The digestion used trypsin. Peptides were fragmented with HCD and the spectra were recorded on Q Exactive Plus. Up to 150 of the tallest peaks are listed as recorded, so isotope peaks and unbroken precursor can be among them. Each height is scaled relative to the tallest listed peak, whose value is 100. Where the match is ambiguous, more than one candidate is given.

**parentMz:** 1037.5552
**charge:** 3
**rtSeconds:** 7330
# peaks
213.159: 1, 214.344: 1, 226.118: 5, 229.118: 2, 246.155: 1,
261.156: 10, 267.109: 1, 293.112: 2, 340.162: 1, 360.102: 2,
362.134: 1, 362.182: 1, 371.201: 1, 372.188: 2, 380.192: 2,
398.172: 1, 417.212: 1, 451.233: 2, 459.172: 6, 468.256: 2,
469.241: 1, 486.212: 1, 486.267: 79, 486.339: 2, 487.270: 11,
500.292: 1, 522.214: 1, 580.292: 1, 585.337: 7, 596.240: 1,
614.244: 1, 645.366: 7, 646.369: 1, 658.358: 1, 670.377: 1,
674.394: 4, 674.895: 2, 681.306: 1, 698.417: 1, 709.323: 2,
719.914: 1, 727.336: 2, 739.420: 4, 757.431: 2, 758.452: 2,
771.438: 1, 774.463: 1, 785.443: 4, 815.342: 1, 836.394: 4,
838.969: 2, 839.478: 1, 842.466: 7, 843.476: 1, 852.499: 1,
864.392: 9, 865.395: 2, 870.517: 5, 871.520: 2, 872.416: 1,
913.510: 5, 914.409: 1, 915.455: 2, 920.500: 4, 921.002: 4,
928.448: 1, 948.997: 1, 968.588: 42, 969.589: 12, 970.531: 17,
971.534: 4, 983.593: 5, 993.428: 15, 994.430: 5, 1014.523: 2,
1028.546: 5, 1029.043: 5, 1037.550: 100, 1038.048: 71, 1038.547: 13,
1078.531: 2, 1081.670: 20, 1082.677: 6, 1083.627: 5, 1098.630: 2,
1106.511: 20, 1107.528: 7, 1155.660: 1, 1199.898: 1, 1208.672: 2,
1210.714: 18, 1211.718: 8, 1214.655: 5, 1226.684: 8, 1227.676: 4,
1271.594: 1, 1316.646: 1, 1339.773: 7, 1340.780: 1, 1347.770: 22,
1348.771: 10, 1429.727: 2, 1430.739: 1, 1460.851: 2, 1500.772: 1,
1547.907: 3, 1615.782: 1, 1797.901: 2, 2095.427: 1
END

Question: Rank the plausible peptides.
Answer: VLVGMGSILLDGAIVEDDVMIGAGSLVPQNK 99%

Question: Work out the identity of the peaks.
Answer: b2 = 213.159; int. PQ = 226.118; int. LD = 229.118; y2 = 261.156; int. PQN = 340.162; int. EDD = 360.102; y3-H2O = 371.201; y3-NH3 = 372.188; int. VEDD = 459.172; y4-H2O = 468.256; y4-NH3 = 469.241; y4 = 486.267; y4 M+1 = 487.270; b5 = 500.292; y5 = 585.337; y6 = 698.417; b8-H2O = 739.420; b8 = 757.431; y7 = 785.443; y8 = 842.466; y8 M+1 = 843.476; b9-H2O = 852.499; b9 = 870.517; b9 M+1 = 871.520; y9 = 913.510; y10 = 970.531; y10 M+1 = 971.534; b10 = 983.593; parent^3 = 1037.550; y11 = 1083.627; b11 = 1098.630; b12 = 1155.660; b13-H2O = 1208.672; y12 = 1214.655; b13 = 1226.684; b14 = 1339.773; b14 M+1 = 1340.780; b18 = 1797.901

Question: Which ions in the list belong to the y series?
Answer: y2, y4, y5, y6, y7, y8, y9, y10, y11 and y12.

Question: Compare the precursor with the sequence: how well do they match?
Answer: Calculated m/z: 1037.5540; error: +1.1 ppm.

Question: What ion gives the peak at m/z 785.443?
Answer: m/z 785.443 is y7: the last 7 residues (SLVPQNK), charge 1+.

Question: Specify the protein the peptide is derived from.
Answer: Protein YrdA (yrdA, P0A9W9), residues 104 to 134.